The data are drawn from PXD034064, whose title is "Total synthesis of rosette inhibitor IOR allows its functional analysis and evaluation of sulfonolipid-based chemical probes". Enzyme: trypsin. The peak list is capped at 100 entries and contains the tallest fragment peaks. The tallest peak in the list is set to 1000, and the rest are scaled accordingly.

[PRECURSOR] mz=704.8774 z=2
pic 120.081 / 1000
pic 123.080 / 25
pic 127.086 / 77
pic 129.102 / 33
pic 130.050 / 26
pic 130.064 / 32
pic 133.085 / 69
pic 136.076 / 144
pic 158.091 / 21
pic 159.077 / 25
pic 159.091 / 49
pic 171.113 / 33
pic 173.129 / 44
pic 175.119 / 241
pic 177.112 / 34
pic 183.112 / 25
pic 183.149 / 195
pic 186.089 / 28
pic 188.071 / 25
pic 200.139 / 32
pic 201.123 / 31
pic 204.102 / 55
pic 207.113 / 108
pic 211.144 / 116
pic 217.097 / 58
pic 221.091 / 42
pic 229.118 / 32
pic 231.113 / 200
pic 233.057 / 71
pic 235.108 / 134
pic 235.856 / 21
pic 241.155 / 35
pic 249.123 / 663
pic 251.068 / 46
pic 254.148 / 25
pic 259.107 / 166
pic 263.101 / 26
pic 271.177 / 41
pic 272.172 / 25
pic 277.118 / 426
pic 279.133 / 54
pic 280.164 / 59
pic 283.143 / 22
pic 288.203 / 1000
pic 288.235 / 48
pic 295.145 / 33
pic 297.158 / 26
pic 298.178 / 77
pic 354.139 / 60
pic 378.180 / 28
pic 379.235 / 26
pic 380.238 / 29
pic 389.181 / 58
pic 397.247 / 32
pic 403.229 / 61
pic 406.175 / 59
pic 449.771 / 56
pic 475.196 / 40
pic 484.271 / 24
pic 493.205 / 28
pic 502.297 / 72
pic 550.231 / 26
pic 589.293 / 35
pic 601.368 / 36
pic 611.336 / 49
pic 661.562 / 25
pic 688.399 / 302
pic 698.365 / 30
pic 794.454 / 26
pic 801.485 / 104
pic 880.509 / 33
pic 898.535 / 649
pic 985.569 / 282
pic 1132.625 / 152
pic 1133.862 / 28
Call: EFFSPLSVVDIR (99%)
Monoisotopic mass: 1407.7398 Da | Precursor error: +0.3 ppm | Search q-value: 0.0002 | Protein: RRM domain-containing protein (PTSG_03403, F2U536) | Protein positions: 414-425 | Organism: Salpingoeca rosetta | Neutral mass: 1407.740 Da
Marked peaks: 120.08 is immonium F, 158.09 is y1-NH3, 173.13 is int LS-CO, 175.12 is y1, 183.11 is int LS-H2O, 183.15 is int PL-CO, 201.12 is int LS, 207.11 is int FS-CO, 211.14 is int PL, 217.10 is int FS-H2O, 229.12 is int DI, 235.11 is int FS, 249.12 is a2, 259.11 is b2-H2O, 271.18 is y2-NH3, 277.12 is b2, 280.16 is int SPL-H2O, 288.20 is y2, 295.15 is int FF, 298.18 is int SPL, 397.25 is int PLSV, 403.23 is y3, 406.18 is b3-H2O, 449.77 is y8²⁺, 493.21 is b4-H2O, 502.30 is y4, 601.37 is y5, 611.34 is int PLSVVD, 688.40 is y6, 801.49 is y7, 898.54 is y8, 985.57 is y9, 1132.63 is y10